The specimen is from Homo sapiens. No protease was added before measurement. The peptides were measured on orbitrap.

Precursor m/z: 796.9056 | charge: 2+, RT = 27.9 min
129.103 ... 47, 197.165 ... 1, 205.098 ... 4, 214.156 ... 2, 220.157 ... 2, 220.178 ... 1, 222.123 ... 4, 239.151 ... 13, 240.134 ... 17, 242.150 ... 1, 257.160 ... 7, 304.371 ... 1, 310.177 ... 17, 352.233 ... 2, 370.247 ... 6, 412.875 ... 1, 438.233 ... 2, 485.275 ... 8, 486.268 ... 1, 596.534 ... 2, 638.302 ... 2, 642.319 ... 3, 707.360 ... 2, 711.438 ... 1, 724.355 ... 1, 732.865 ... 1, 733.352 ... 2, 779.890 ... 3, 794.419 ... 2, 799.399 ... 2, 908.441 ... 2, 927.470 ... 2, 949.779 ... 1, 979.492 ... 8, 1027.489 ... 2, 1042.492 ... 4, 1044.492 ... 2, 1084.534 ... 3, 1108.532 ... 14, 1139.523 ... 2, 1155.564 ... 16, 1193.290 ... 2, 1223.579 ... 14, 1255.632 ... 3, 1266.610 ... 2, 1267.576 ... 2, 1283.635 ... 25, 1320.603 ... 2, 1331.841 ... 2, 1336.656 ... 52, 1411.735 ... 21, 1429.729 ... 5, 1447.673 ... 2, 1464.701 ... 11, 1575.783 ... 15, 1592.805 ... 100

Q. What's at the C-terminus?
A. Tyrosine, written Y.

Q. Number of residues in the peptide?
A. 13 residues long.

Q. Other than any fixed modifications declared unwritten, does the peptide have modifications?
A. No reportable modification.

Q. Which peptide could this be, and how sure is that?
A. KQLDEANREAQKY
Certainty: very strong

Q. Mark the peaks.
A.
214.16 QL-CO internal
239.15 b2-H2O
240.13 b2-NH3
242.15 QL internal
257.16 b2
310.18 y2
352.23 b3-H2O
370.25 b3
438.23 y3
485.28 b4
638.30 y5
642.32 b11^2
724.36 y12-NH3^2
732.87 y12^2
794.42 y6
799.40 b7
908.44 y7
979.49 y8
1084.53 b9
1108.53 y9
1155.56 b10
1223.58 y10
1255.63 a11
1266.61 b11-NH3
1283.64 b11
1336.66 y11
1411.74 b12
1447.67 y12-NH3
1464.70 y12
1592.81 precursor

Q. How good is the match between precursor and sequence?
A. Referenced to the computed m/z of 796.9050, the error is +0.8 ppm.

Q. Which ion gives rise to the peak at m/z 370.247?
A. The peak at m/z 370.247 comes from b3, that is, the first 3 residues (KQL), charge 1+.

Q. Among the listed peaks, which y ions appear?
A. y2, y3, y5, y6, y7, y8, y9, y10, y11 and y12.

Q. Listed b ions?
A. b2, b3, b4, b7, b9, b10, b11 and b12.